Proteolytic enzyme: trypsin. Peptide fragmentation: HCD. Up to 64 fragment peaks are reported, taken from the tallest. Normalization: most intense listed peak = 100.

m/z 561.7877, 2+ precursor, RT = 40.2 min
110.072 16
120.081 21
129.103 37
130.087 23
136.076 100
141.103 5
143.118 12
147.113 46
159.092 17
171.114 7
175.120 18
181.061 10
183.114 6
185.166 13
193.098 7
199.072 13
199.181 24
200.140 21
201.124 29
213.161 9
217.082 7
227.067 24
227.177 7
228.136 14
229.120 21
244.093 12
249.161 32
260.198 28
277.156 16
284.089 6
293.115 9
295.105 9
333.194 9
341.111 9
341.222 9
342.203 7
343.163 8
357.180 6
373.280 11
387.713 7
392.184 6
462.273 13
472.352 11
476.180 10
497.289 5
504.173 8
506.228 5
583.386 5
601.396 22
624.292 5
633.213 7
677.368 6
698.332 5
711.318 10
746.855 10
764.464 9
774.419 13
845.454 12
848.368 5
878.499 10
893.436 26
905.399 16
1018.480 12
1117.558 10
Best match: EDGGYEVILK [almost certain]
Theoretical neutral mass: 1121.5605 Da; Precursor mass error: +0.3 ppm; Matched intensity: 41%; Neutral mass: 1121.561 Da; Residues whose order the peaks leave open: E1-D2
Fragment matches:
| m/z | ion |
|---|---|
| 129.103 | y1-H2O |
| 130.087 | y1-NH3 |
| 136.076 | immonium Y |
| 147.113 | y1 |
| 217.082 | a2 |
| 227.067 | b2-H2O |
| 260.198 | y2 |
| 284.089 | b3-H2O |
| 341.111 | b4-H2O |
| 342.203 | EVI internal |
| 373.280 | y3 |
| 392.184 | YEV internal |
| 472.352 | y4 |
| 504.173 | b5-H2O |
| 583.386 | y5-H2O |
| 601.396 | y5 |
| 633.213 | b6-H2O |
| 764.464 | y6 |
| 878.499 | y8 |